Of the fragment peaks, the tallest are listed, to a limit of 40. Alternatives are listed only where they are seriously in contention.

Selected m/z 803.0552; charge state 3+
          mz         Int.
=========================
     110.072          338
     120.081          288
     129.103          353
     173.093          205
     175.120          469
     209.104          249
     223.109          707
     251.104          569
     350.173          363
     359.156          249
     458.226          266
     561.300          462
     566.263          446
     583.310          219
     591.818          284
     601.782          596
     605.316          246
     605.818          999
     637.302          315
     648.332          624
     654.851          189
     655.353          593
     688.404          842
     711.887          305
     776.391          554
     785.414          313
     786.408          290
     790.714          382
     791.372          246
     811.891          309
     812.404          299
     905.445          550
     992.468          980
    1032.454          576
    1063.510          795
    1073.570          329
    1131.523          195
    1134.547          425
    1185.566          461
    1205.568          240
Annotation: 173.093 -> b2 | 175.120 -> y1 | 359.156 -> b4 | 458.226 -> b5 | 561.300 -> y5 | 648.332 -> y6 | 776.391 -> y7 | 905.445 -> y8 | 992.468 -> y9 | 1032.454 -> b11 | 1063.510 -> y10 | 1131.523 -> b12 | 1134.547 -> y11 | 1205.568 -> y12
Sequence: ATGEVSAASQ[+0.9840]EVAAAASEQSGTVER
Certainty: 0.80
Other candidates: nothing close

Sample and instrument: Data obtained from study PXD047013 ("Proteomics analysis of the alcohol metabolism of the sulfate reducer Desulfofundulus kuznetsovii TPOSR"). Derived from Desulfofundulus sp. TPOSR. The sample: strain: TPOSR (DSM 110707); genome: GCF_011393055.1; material: cells; treatment: lactate (20 mM) as electron donor; time: mid-exponential phase. Protein digestion was performed with trypsin. The fragmentation method was HCD, and the measurements were made on Orbitrap Exploris 480.